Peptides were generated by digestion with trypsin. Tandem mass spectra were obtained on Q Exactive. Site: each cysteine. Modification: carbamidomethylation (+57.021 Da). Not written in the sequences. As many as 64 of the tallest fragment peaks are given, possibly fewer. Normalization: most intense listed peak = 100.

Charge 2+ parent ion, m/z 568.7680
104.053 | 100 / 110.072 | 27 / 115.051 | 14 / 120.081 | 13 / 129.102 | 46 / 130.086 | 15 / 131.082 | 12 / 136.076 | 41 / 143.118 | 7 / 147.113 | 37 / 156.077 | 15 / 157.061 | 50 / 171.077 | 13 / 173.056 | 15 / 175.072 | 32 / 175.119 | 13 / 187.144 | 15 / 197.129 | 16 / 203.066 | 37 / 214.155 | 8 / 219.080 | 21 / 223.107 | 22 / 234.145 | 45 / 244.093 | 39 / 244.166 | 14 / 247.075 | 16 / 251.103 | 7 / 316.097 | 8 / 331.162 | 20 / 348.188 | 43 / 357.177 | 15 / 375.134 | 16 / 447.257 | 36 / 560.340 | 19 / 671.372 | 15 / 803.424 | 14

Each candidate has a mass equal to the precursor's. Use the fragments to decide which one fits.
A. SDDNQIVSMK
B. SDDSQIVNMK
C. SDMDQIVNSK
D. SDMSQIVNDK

SDMDQIVNSK (C). Matching the b and y ions to the spectrum gives 2 for A, 2 for B, 7 for C and 3 for D.

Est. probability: 99%
Peak labels: immonium M at 104.053, y(1)-H2O at 129.102, y(1)-NH3 at 130.086, y(1) at 147.113, a(2) at 175.072, b(2) at 203.066, internal DM-CO at 219.080, y(2) at 234.145, internal DQ at 244.093, internal DM at 247.075, b(3)-H2O at 316.097, y(3)-NH3 at 331.162, y(3) at 348.188, internal DQI at 357.177, internal MDQ at 375.134, y(4) at 447.257, y(5) at 560.340, y(6)-NH3 at 671.372, y(7) at 803.424